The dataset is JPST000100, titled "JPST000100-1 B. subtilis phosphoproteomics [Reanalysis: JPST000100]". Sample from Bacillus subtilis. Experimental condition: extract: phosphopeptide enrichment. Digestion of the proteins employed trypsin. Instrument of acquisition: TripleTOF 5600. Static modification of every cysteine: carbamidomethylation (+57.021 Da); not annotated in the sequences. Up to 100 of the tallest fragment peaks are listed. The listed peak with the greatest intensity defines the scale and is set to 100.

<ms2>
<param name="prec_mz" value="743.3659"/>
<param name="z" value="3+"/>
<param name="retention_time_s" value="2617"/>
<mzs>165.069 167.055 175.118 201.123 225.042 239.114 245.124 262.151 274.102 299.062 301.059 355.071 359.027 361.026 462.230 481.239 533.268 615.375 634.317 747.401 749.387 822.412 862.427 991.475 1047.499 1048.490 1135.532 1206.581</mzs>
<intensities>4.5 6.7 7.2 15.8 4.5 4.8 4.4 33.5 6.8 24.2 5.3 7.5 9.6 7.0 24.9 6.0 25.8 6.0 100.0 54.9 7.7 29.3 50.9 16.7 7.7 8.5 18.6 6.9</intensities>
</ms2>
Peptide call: LEHTINNLSASGEN(+0.98)LTAAESR (0.99)
Modifications: deamidation on N14; Elemental formula: C91H150N28O37; Monoisotopic mass: 2227.0717 Da; Intensity explained: 82%; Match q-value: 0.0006; From protein: Flagellin (hag, P02968); Taxon: Bacillus subtilis; Stretches of unproven order: L1-T4, I5-N7, L8-S9, A18-E19
Peak identities:
175.118  y1+
201.123  internal LS
239.114  internal HT
245.124  y2-NH3+
262.151  y2+
274.102  internal SGE
462.230  y4+
481.239  b4+
533.268  y5+
634.317  y6+
747.401  y7+
822.412  b7+
862.427  y8+
991.475  y9+
1048.490  y10+
1135.532  y11+
1206.581  y12+